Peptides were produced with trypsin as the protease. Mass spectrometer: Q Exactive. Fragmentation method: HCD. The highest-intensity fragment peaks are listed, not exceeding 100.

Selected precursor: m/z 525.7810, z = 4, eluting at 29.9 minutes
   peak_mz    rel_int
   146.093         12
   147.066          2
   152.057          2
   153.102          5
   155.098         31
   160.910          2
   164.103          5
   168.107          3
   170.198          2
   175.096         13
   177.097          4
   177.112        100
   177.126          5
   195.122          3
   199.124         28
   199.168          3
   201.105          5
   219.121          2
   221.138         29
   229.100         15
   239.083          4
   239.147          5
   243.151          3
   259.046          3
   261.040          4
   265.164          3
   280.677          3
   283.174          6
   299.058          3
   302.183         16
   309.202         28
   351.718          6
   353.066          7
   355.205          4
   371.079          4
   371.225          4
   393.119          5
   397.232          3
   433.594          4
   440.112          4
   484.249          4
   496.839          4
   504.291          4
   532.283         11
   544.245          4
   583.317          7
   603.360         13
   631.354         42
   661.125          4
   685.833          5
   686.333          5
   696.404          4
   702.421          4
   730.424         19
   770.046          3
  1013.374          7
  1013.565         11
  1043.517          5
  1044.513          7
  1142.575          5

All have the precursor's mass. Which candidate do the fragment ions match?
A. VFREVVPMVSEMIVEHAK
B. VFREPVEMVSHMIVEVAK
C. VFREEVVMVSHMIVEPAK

Answer: A
Series b and y, matched ions: 10 for A, 1 for B and 1 for C.

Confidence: 0.99
Interpreted peaks: 355.21 is y3, 484.25 is y4, 504.29 is a4, 532.28 is b4, 583.32 is y5, 603.36 is a5, 631.35 is b5, 685.83 is y12++, 686.33 is y12++ isotope, 696.40 is y6, 730.42 is b6, 1043.52 is y9, 1142.58 is y10